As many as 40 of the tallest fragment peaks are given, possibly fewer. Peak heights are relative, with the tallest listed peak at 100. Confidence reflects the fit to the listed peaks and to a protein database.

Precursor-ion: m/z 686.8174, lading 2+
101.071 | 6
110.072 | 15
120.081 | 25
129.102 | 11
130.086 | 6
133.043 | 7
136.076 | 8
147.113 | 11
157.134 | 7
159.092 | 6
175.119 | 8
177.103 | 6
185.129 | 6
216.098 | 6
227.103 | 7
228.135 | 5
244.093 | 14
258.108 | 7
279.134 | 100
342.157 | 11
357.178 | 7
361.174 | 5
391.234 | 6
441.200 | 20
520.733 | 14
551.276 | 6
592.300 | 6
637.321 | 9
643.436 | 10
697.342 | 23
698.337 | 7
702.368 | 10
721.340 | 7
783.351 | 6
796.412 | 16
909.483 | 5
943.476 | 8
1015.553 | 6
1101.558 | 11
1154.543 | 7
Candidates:
1) AEQEPEVDPVPY (toss-up, 60%)
Neutral mass: 1371.620 Da
Explained peaks:
* 279.134 = y2
* 441.200 = internal-PEVD
* 637.321 = internal-PEVDPV
* 136.076 = imm(Y)
* 1154.543 = y10-H2O
* 783.351 = b7
* 101.071 = imm(Q)

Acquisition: The protease here was trypsin. Peptide fragmentation: HCD.